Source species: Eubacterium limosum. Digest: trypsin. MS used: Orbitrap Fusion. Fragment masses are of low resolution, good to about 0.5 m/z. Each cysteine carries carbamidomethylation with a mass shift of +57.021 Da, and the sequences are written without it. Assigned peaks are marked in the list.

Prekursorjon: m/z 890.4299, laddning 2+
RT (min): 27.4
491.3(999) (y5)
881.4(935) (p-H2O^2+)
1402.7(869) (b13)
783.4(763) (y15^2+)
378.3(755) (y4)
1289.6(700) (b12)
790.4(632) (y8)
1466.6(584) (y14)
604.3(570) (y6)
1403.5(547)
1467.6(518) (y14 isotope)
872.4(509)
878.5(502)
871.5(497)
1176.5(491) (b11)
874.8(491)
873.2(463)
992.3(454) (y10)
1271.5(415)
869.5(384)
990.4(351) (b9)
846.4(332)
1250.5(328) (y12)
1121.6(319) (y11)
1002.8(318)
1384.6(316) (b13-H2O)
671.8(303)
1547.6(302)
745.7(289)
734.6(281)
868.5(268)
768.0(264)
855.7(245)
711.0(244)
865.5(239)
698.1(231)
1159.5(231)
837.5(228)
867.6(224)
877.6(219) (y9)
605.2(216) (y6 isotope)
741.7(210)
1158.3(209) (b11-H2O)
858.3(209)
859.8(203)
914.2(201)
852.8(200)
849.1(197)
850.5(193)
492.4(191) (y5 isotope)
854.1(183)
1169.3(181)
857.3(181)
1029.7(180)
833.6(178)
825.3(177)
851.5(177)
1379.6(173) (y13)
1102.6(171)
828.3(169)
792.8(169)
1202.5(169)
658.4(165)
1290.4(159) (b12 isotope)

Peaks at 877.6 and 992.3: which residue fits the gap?
Observed 114.7, residue mass 115.0, matched to aspartate (D).

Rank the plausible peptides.
TIVSEEEDSGEIIGSSK
Confidence in the match: 99%
Lower-ranked matches: none

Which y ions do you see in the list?
y4, y5, y6, y8, y9, y10, y11, y12, y13, y14 and y15.

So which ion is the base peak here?
The annotation at m/z 491.3 is y5, which stands for the last 5 residues (IGSSK), charge 1+.